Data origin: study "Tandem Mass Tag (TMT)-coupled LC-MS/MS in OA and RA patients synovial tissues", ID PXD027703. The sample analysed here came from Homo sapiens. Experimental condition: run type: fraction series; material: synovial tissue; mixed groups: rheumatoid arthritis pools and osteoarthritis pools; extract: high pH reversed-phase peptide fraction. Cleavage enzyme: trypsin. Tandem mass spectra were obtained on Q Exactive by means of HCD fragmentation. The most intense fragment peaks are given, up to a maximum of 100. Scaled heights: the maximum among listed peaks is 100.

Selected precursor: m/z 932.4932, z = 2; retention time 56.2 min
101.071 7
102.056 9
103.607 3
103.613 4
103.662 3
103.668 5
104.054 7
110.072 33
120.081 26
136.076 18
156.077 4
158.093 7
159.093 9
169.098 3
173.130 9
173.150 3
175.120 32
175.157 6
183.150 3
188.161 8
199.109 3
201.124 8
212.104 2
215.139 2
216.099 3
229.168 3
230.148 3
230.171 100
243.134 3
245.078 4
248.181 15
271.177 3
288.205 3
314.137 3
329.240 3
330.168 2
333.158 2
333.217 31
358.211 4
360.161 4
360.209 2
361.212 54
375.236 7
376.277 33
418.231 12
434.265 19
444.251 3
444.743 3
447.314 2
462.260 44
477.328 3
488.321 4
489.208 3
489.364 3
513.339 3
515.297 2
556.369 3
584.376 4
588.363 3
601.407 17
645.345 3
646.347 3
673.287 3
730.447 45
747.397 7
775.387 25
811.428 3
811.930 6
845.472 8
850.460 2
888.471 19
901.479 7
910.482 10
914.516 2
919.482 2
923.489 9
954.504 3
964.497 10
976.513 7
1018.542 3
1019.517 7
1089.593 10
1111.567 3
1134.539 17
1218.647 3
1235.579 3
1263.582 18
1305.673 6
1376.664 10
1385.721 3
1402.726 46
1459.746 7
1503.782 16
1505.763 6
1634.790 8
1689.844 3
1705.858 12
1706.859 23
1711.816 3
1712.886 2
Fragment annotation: 175.120 (y(1) +R); 288.205 (y(2) +I); 375.236 (y(3) +S); 488.321 (y(4) +I); 601.407 (y(5) +I); 730.447 (y(6) +E); 845.472 (y(7) +D); 976.513 (y(8) +M); 1089.593 (y(9) +L); 1218.647 (y(10) +E); 1305.673 (y(11) +S); 1402.726 (y(12) +P); 1503.782 (y(13) +T); 361.212 (b(1) +[TMT6plex]-M); 462.260 (b(2) +T); 646.347 (b(4) +PS); 775.387 (b(5) +E); 888.471 (b(6) +L); 1019.517 (b(7) +M); 1134.539 (b(8) +D); 1263.582 (b(9) +E); 1376.664 (b(10) +I); 158.093 (y(1)-NH3); 271.177 (y(2)-NH3); 358.211 (y(3)-NH3); 584.376 (y(5)-NH3); 444.251 (b(2)-H2O); 333.217 (a(1)); 434.265 (a(2)); 747.397 (a(5)); 1235.579 (a(9)); 923.489 (p-H2O²⁺); 173.130 (internal IS-CO); 199.109 (internal TP); 201.124 (internal IS); 215.139 (internal EL-CO); 243.134 (internal EL); 245.078 (internal DE); 314.137 (internal PSE); 330.168 (internal SEL); 360.161 (internal LMD); 673.287 (internal PSELMD); 102.056 (Imm-E); 104.054 (Imm-M); 230.171 (cleaved tag)
Best match: [TMT6plex]-MTPSELMDEIISIR [99%]
Modifications: a TMT 6/10/11-plex tag on the N-terminus; Monoisotopic mass: 1862.9685 Da; Mass error: +1.8 ppm; Intensity explained: 64%; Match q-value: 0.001; Taxon: Homo sapiens; Measured neutral mass: 1862.972 Da; Termini: one end was not made by the enzyme